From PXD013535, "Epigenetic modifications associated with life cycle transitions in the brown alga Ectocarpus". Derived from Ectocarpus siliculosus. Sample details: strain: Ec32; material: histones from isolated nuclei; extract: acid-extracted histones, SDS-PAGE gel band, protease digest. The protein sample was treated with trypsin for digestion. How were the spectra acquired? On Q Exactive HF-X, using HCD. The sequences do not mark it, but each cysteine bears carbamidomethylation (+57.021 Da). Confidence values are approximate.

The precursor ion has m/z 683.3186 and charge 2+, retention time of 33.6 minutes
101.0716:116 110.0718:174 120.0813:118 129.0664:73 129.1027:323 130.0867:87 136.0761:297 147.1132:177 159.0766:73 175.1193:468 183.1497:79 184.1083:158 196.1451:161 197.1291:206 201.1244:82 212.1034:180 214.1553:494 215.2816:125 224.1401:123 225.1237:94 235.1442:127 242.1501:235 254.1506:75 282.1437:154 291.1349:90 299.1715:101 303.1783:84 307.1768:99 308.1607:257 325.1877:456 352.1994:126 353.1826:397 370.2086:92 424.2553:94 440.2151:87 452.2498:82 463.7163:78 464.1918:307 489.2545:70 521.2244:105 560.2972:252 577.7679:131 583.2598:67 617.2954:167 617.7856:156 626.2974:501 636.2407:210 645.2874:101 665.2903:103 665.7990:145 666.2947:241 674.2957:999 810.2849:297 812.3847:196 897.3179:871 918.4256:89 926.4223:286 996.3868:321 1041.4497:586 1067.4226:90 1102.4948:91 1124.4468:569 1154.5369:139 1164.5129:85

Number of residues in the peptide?
11 residues long.

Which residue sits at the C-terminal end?
R, arginine.

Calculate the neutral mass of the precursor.
1364.623 Da, calculated as (m/z − 1.00728) × 2.

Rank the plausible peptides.
NPIDNHDAWQR (99%)

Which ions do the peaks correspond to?
* 674.2957 = b6-NH3
* 1041.4497 = y8
* 626.2974 = y10^2
* 175.1193 = y1
* 325.1877 = b3
* 926.4223 = y7
* 308.1607 = b3-NH3
* 560.2972 = y4
* 812.3847 = y6
* 212.1034 = b2
* 110.0718 = imm H
* 617.2954 = y10-H2O^2
* 184.1083 = a2
* 617.7856 = y10-NH3^2
* 1154.5369 = y9
* 577.7679 = y9^2
* 101.0716 = imm Q
* 521.2244 = y8^2
* 307.1768 = b3-H2O
* 440.2151 = b4
* 303.1783 = y2
* 463.7163 = y7^2
* 489.2545 = y3

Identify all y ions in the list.
y1, y2, y3, y4, y6, y7, y8, y9 and y10.

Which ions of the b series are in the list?
b2, b3 and b4.

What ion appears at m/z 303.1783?
Ion: y2. m/z: 303.1783. Corresponds to the last 2 residues (QR), charge 1+.

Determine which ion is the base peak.
Ion b6-NH3 is the peak at m/z 674.2957: the first 6 residues (NPIDNH), charge 1+ after loss of ammonia.